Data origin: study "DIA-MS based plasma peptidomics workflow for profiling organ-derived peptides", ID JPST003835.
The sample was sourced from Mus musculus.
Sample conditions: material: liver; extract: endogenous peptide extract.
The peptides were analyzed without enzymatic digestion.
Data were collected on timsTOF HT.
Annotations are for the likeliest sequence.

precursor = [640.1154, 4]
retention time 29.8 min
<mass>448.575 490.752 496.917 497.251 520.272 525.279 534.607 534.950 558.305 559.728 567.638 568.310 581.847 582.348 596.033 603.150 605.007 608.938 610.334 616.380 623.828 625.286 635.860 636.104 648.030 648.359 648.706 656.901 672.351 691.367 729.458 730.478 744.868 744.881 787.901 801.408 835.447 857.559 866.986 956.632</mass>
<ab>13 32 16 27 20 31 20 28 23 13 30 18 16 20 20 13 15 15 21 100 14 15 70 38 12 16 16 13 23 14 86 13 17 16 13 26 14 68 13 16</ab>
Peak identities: [(490.752, "b7²⁺"), (496.917, "b11³⁺"), (497.251, "b11³⁺+i"), (534.607, "b12³⁺"), (567.638, "b13³⁺"), (610.334, "b14³⁺"), (616.380, "y5"), (635.860, "p-NH3⁴⁺"), (648.030, "b15³⁺"), (648.359, "b15³⁺+i"), (656.901, "y11²⁺"), (729.458, "y6"), (744.868, "b11²⁺"), (801.408, "b12²⁺"), (857.559, "y7"), (956.632, "y8")]
Match: RLRYFEDHKNEIVKIQSLLR, 90%
Molecular formula: C115H189N35O31
Calculated mass: 2556.4289 Da
Intensity explained: 57%
Backbone bonds with an ion: 7 of 19
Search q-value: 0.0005
Protein's organism: Mus musculus
Precursor neutral mass: 2556.432 Da
Stretches of unproven order: R1-D7, H8-K9, N10-E11, Q16-R20